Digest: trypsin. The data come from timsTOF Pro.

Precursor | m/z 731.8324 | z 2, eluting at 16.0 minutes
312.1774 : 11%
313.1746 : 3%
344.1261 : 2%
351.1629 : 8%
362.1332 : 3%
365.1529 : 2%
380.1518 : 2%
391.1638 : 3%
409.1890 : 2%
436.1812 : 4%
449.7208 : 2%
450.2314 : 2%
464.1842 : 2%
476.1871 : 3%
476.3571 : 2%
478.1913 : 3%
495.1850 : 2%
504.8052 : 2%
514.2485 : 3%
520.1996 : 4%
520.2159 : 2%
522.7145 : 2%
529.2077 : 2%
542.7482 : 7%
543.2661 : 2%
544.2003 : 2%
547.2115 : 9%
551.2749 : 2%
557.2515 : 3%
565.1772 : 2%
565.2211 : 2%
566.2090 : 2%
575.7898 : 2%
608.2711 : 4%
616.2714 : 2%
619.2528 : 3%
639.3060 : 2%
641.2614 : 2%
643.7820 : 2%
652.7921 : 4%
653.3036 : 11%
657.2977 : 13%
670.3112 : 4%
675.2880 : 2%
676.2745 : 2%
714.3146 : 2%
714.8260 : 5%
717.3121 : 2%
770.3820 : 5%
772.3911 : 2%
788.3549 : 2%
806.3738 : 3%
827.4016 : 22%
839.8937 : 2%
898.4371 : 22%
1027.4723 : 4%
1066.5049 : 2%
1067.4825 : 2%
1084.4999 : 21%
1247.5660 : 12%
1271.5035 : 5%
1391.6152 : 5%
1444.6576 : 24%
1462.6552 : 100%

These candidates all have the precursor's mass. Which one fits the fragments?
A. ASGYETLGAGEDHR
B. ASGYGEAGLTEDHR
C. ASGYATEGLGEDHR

It's B: ASGYGEAGLTEDHR. Number of matched b and y ions: 6 for A, 16 for B and 6 for C.

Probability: 0.99
Peaks accounted for: {"312.1774": "y2", "409.1890": "y3-H2O", "436.1812": "b5", "449.7208": "y8^2", "514.2485": "y9^2", "542.7482": "y10^2", "547.2115": "b6-H2O", "565.2211": "b6", "643.7820": "y12-H2O^2", "652.7921": "y12^2", "657.2977": "y5", "770.3820": "y6", "788.3549": "b9-H2O", "806.3738": "b9", "827.4016": "y7", "898.4371": "y8", "1027.4723": "y9", "1066.5049": "y10-H2O", "1067.4825": "y10-NH3", "1084.4999": "y10", "1247.5660": "y11", "1391.6152": "y13", "1462.6552": "prec"}